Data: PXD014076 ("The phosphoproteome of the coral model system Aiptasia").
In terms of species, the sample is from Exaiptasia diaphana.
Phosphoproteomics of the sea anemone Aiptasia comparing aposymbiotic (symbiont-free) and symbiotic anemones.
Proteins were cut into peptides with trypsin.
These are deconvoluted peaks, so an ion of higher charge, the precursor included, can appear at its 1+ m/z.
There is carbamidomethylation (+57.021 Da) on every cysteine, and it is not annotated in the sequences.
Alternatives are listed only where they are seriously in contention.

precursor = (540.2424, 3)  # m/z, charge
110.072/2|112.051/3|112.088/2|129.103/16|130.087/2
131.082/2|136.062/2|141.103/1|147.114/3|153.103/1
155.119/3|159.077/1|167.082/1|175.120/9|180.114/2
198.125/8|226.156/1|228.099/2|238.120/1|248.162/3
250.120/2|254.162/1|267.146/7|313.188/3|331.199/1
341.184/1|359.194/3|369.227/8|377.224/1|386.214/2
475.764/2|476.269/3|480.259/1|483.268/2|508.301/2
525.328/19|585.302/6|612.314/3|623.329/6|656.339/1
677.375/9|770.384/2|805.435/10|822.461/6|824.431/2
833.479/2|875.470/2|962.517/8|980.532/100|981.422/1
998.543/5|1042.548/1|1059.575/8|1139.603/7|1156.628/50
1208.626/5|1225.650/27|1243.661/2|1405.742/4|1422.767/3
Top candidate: S(ph)KS(ph)PPERPPPPNR, probability 0.99
Modified residues: phosphorylation on S1 and phosphorylation on S3
Elemental formula: C63H105N21O25P2
Monoisotopic mass: 1617.7066 Da
Matched intensity: 35%
Backbone bonds with an ion: 8 of 12
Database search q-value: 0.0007
Taxon: Exaiptasia diaphana
Neutral mass: 1617.705 Da
Stretches of unproven order: S1-S3, P11-N12
Marked peaks:
110.072/2 <unknown>|112.051/3 <unknown>|112.088/2 <imm(R-NH3)>|129.103/16 <unknown>|130.087/2 <unknown>
131.082/2 <unknown>|136.062/2 <unknown>|141.103/1 <unknown>|147.114/3 <unknown>|153.103/1 <unknown>
155.119/3 <unknown>|159.077/1 <unknown>|167.082/1 <unknown>|175.120/9 <y(1)>|180.114/2 <unknown>
198.125/8 <b(2)-H3PO4>|226.156/1 <unknown>|228.099/2 <unknown>|238.120/1 <unknown>|248.162/3 <unknown>
250.120/2 <unknown>|254.162/1 <unknown>|267.146/7 <unknown>|313.188/3 <unknown>|331.199/1 <unknown>
341.184/1 <unknown>|359.194/3 <unknown>|369.227/8 <unknown>|377.224/1 <unknown>|386.214/2 <y(3)>
475.764/2 <unknown>|476.269/3 <unknown>|480.259/1 <int(PPER)>|483.268/2 <y(4)>|508.301/2 <unknown>
525.328/19 <unknown>|585.302/6 <unknown>|612.314/3 <unknown>|623.329/6 <unknown>|656.339/1 <unknown>
677.375/9 <y(6)>|770.384/2 <unknown>|805.435/10 <unknown>|822.461/6 <unknown>|824.431/2 <unknown>
833.479/2 <y(7)>|875.470/2 <unknown>|962.517/8 <y(8)>|980.532/100 <unknown>|981.422/1 <unknown>
998.543/5 <unknown>|1042.548/1 <y(9)-NH3>|1059.575/8 <y(9)>|1139.603/7 <y(10)-NH3>|1156.628/50 <y(10)>
1208.626/5 <unknown>|1225.650/27 <y(11)-H3PO4>|1243.661/2 <unknown>|1405.742/4 <unknown>|1422.767/3 <unknown>